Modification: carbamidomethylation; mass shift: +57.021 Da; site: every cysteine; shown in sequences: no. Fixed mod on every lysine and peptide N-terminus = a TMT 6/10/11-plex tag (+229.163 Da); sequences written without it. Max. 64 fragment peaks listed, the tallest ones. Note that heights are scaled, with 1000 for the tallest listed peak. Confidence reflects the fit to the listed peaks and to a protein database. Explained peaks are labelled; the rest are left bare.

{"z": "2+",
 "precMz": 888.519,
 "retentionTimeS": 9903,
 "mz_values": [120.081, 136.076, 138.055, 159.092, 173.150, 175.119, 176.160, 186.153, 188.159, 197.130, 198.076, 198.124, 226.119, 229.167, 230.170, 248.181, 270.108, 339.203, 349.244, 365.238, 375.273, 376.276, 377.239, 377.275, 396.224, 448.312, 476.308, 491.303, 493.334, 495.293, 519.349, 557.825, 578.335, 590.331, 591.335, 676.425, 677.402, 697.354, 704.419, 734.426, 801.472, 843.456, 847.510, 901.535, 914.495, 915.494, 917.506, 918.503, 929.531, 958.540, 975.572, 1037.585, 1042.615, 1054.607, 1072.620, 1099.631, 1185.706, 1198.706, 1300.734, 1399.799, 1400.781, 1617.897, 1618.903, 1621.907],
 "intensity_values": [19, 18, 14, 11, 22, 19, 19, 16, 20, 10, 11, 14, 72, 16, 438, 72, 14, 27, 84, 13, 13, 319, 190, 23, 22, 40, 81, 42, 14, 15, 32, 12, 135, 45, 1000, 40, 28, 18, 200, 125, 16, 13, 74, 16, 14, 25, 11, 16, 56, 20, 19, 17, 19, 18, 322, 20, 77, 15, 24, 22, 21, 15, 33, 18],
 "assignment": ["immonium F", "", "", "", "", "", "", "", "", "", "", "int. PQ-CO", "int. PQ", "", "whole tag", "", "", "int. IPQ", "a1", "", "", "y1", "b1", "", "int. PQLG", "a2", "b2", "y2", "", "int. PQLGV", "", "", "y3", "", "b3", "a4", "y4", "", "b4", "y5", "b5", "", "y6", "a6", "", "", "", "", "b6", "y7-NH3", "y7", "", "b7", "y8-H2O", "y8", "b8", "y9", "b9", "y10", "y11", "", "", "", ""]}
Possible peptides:
- FVDIPQLGVSDK (prob. 0.99)
Formula: C76[13C]8H136N16[15N]2O23; Bonds covered: 11 of 11; Protein match: Cordon-bleu protein-like 1 (COBLL1, Q53SF7); Location: 1030-1041; Taxon: Homo sapiens; Observed mass: 1775.023 Da

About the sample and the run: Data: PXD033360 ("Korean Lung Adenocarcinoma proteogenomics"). The sample was sourced from Homo sapiens. Experimental condition: material: lung tissue; clinical group: never-smoker lung adenocarcinoma without EGFR or ALK alteration; extract: tryptic peptides, high-pH reversed-phase fraction, global proteome; fraction: 10. Proteolytic enzyme: trypsin. Tandem mass spectra were obtained on Q Exactive by means of HCD fragmentation.